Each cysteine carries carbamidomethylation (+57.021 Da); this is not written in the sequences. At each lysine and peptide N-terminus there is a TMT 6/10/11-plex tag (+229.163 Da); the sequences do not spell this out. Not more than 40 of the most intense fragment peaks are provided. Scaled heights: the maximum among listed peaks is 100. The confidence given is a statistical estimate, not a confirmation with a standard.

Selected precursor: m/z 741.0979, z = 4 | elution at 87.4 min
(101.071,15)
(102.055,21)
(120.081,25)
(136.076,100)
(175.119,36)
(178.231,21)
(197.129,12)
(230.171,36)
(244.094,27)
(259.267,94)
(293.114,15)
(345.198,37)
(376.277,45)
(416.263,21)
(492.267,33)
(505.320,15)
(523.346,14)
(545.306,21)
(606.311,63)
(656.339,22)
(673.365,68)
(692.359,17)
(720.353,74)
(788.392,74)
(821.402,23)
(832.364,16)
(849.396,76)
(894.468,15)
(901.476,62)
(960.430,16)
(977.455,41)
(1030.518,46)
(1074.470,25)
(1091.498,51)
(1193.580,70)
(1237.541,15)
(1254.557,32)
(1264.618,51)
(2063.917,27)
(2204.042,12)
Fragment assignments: 175.12 is y1 | 416.26 is y3 | 545.31 is y4 | 673.37 is y5 | 788.39 is y6 | 901.48 is y7 | 1030.52 is y8 | 1193.58 is y9 | 1264.62 is y10 | 345.20 is b1 | 492.27 is b2 | 606.31 is b3 | 720.35 is b4 | 849.40 is b5 | 977.46 is b6 | 1091.50 is b7 | 1254.56 is b8 | 656.34 is y5-NH3 | 832.36 is b5-NH3 | 960.43 is b6-NH3 | 1074.47 is b7-NH3 | 1237.54 is b8-NH3 | 692.36 is a4 | 821.40 is a5 | 244.09 is internal NE | 293.11 is internal YE | 101.07 is imm Q | 102.06 is imm E | 120.08 is imm F | 136.08 is imm Y | 230.17 is cleaved tag
Peptide matches:
1. DFNNEQNYSDQIAYEIDQEIQR	99%
Mods: only the fixed ones
Molecular formula: C124[13C]4H190N33[15N]O47
Mass error: -0.1 ppm
Protein: ATP-dependent zinc metalloprotease FtsH (ftsH, P37476)
Position in protein: 538-559
Precursor neutral mass: 2960.362 Da
Order not fixed by the main ion series: S9-I12, I20-Q21

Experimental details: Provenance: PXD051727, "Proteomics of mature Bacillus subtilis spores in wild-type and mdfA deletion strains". Species sampled: Bacillus subtilis PY79. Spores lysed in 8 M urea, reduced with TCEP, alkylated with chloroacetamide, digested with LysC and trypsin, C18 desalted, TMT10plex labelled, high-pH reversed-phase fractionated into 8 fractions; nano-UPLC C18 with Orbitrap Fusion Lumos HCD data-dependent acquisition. Recorded for this sample: strain: PY79; material: mature spores; extract: high pH reversed-phase peptide fraction; fraction: 1. Protease used: trypsin.